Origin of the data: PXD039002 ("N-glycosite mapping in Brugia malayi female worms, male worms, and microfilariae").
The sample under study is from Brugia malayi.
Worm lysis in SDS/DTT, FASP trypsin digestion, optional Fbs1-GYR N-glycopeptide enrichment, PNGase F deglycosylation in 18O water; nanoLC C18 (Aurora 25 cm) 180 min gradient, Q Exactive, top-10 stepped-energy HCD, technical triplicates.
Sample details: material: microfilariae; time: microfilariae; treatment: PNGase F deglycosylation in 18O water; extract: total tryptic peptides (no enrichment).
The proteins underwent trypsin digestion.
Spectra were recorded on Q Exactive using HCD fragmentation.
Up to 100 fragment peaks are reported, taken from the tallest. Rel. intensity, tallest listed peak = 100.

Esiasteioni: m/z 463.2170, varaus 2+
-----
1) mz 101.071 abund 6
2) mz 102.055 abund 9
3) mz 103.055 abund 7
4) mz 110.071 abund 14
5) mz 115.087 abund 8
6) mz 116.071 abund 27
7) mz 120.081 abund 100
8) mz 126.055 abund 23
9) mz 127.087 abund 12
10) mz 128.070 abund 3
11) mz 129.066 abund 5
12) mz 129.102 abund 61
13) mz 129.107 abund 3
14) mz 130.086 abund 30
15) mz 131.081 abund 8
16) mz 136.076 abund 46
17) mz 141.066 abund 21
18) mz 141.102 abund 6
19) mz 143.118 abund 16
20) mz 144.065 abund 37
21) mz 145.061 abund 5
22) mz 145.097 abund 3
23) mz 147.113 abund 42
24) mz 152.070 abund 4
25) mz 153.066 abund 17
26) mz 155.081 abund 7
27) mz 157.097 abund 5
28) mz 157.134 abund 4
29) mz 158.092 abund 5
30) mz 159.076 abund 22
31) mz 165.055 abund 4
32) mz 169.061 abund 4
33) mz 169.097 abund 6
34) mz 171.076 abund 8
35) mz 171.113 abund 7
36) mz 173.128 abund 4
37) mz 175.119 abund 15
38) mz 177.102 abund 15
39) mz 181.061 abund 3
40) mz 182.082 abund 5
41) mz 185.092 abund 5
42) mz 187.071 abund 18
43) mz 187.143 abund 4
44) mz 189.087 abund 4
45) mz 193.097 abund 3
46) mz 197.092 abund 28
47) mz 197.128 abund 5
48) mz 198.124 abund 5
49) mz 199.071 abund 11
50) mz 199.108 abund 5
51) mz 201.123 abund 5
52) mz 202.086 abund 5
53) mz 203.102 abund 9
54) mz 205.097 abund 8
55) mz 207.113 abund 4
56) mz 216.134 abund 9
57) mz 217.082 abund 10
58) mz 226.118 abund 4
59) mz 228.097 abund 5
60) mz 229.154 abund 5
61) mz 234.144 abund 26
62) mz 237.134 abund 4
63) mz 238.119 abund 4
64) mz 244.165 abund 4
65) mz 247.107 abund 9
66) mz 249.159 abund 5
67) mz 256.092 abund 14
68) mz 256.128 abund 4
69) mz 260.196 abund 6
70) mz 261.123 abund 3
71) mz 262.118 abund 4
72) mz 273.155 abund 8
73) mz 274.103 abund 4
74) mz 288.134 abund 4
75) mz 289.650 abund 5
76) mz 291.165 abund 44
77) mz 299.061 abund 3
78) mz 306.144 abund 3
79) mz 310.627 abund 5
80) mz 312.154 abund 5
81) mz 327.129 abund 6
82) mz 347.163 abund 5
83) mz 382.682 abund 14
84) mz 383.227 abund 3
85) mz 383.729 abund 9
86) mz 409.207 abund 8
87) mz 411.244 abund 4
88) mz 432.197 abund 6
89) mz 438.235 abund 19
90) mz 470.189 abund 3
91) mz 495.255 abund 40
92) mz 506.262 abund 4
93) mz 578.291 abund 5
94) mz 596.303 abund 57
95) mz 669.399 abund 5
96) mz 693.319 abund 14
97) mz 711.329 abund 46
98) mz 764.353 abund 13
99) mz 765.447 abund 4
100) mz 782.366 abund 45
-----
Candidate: [Acetyl]-TADTGFGSK (confident)
Chemical formula: C39H60N10O16
Calculated monoisotopic mass: 924.4189 Da
Backbone bonds with an ion: 8 of 8
Measured neutral mass: 924.419 Da
Annotated peaks: a1 116.071, immonium F 120.081, y1-H2O 129.102, y1-NH3 130.086, internal TG-CO 131.081, internal TG-H2O 141.066, b1 144.065, internal GS 145.061, y1 147.113, internal TG 159.076, internal GF-CO 177.102, internal AD 187.071, internal DT-CO 189.087, b2-H2O 197.092, internal DT-H2O 199.071, internal GF 205.097, y2-H2O 216.134, internal DT 217.082, y2 234.144, internal DTG-H2O 256.092, internal GFG 262.118, y3-H2O 273.155, internal DTG 274.103, internal TGF-H2O 288.134, y6-H2O^2 289.650, y3 291.165, internal TGF 306.144, y7-H2O^2 347.163, y8-H2O^2 382.682, y4 438.235, b5-H2O 470.189, y5 495.255, y6-H2O 578.291, y6 596.303, y7-H2O 693.319, y7 711.329, y8-H2O 764.353, y8 782.366